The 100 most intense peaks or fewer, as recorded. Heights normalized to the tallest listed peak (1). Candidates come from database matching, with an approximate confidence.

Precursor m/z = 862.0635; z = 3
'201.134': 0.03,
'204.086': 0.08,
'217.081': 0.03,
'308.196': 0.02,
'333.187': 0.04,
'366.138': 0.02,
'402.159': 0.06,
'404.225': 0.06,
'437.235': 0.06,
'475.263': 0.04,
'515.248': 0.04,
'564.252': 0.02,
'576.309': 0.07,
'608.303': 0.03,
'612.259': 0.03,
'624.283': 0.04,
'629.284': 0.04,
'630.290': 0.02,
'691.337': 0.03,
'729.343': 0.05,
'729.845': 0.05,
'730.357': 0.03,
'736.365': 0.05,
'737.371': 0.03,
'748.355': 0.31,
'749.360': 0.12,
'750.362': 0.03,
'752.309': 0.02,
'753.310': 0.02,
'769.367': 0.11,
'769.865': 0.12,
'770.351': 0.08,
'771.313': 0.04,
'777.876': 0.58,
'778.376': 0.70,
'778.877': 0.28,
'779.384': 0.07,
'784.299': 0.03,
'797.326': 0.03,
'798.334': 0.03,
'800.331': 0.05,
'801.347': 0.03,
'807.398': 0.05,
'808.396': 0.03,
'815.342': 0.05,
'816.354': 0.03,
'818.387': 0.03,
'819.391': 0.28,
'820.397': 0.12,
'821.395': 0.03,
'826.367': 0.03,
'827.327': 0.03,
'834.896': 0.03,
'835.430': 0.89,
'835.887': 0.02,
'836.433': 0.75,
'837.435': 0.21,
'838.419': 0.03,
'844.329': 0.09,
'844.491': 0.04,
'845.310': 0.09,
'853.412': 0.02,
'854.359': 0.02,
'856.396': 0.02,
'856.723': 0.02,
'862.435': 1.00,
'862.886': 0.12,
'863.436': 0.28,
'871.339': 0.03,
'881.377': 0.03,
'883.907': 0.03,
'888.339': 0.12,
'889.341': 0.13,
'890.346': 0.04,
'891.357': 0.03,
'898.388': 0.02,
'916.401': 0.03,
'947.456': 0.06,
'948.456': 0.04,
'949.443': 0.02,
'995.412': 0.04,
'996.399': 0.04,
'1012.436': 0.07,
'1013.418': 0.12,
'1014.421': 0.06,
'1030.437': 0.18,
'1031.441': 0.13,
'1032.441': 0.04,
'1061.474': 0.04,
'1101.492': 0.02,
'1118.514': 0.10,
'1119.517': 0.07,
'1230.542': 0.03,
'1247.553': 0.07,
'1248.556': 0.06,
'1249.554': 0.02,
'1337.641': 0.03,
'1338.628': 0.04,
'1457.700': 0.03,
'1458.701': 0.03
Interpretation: SEGQLNGETNPPIEGNQAGDTAASAR
Confidence in the match: 99%
Close rivals: n/a
Mods: none; Formula: C103H166N34O44; Monoisotopic mass: 2583.1797 Da; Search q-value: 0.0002; Source protein: Protein SON (Son, Q9QX47); Protein positions: 29-54; Organism: Mus musculus; Order not fixed by the main ion series: S1-E2, G3-Q4, G7-E8, P12-I13, S24-R26
Identified fragments: 778.376 = y16²⁺ M+1, 777.876 = y16²⁺, 748.355 = y8, 819.391 = y9, 778.877 = y16²⁺ M+2, 1030.437 = b10, 1031.441 = b10 M+1, 749.360 = y8 M+1, 820.397 = y9 M+1, 1013.418 = b10-NH3, 769.865 = y16-NH3²⁺ M+1, 769.367 = y16-NH3²⁺, 1118.514 = y12, 1119.517 = y12 M+1, 1012.436 = b10-H2O, 779.384 = y16²⁺ M+3, 1247.553 = y13, 576.309 = y6, 947.456 = y10, 1014.421 = b10-NH3 M+1, 404.225 = y4, 437.235 = internal-PPIE, 402.159 = b4, 1248.556 = y13 M+1, 729.845 = y15²⁺ M+1, 815.342 = b8, 729.343 = y15²⁺, 515.248 = b5, 333.187 = y3, 475.263 = y5, 1061.474 = y11, 629.284 = b6, 1032.441 = b10 M+2, 948.456 = y10 M+1, 624.283 = y13²⁺, 691.337 = y7, 217.081 = b2, 821.395 = y9 M+2, 834.896 = y17²⁺, 750.362 = y8 M+2, 1458.701 = y15 M+1, 730.357 = y8-H2O, 797.326 = b8-H2O, 1457.700 = y15, 608.303 = internal-PPIEGN, 1337.641 = b13, 612.259 = b6-NH3, 1230.542 = y13-NH3, 916.401 = b9, 798.334 = b8-H2O M+1, 856.396 = precursor-NH3³⁺, 856.723 = precursor-NH3³⁺ M+1, 630.290 = b6 M+1, 1101.492 = y12-NH3, 308.196 = internal-PPI, 1249.554 = y13 M+2, 898.388 = b9-H2O

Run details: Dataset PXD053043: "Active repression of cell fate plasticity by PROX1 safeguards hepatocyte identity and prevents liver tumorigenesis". organism=Mus musculus. The enzyme used for digestion was trypsin. Data were collected with HCD fragmentation on Orbitrap Exploris 480.